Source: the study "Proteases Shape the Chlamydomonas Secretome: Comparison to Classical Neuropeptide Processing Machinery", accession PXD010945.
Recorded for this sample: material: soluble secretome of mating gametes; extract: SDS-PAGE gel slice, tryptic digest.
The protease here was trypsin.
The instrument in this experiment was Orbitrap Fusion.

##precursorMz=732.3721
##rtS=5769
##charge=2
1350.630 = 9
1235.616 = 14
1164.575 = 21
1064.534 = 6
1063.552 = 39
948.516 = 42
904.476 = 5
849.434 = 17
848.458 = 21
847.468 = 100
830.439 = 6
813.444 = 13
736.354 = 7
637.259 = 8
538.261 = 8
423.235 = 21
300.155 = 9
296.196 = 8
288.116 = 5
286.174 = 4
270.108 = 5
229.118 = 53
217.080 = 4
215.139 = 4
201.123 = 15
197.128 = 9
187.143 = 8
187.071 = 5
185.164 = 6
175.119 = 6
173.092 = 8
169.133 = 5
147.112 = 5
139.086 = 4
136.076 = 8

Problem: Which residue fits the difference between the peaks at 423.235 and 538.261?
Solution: The gap equals 115.026 and corresponds to aspartate (D), which has a residue mass of 115.027.

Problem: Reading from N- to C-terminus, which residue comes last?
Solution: R, arginine.

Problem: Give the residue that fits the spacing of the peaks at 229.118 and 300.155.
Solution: Measured gap 71.037 versus residue mass 71.037: a match to alanine (A).

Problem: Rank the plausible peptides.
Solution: IDATDTPVIDFTR (0.99)

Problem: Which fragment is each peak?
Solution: {"169.133": "int. PV-CO", "173.092": "int. AT", "175.119": "y1", "187.071": "int. DA", "197.128": "int. PV", "201.123": "a2", "217.080": "int. TD", "229.118": "b2", "270.108": "int. DAT-H2O", "288.116": "int. DAT", "300.155": "b3", "423.235": "y3", "538.261": "y4", "830.439": "y7-NH3", "847.468": "y7", "948.516": "y8", "1063.552": "y9", "1164.575": "y10", "1235.616": "y11"}